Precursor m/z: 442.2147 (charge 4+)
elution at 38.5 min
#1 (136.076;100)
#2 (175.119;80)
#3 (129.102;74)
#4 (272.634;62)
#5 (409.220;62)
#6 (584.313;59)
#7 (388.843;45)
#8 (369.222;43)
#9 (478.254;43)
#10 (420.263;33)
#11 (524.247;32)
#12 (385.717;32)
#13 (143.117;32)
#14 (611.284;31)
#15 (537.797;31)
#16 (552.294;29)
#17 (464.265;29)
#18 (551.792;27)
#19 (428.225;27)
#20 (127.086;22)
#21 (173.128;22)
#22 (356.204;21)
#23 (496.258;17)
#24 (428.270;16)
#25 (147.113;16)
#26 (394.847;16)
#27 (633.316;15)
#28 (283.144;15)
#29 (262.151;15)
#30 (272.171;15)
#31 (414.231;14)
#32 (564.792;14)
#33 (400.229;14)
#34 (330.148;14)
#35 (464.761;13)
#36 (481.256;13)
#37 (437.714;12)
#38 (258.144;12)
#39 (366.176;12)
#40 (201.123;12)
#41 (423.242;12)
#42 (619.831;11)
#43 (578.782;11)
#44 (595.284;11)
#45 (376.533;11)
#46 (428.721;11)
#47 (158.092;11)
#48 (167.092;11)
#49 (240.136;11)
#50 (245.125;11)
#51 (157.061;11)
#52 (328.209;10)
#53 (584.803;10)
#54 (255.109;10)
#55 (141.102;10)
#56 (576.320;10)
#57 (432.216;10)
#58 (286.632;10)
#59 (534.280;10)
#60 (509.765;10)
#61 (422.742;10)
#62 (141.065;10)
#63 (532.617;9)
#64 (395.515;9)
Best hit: [+57.0215]-RAALDDRYHSDFSR
Match confidence: fair
Assignments: 175.119 y1 | 262.151 y2 | 409.220 y3 | 524.247 y4 | 611.284 y5 | 394.847 y9+++ | 356.204 b3 | 584.313 b5 | 428.225 b7++ | 158.092 y1-NH3 | 245.125 y2-NH3 | 328.209 a3 | 437.714 precursor-H2O++++ | 136.076 immonium Y

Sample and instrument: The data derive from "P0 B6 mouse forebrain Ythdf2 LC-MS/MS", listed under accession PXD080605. This sample is of Mus musculus origin. Recorded for this sample: strain: C57BL/6; material: forebrain; time: postnatal day 0; genotype: Mettl14 conditional knockout (Nestin-Cre); treatment: Ythdf2 antibody pull-down; extract: co-immunoprecipitation, in-gel digest. Peptides were produced with trypsin as the protease. Setup: Q Exactive Plus, HCD.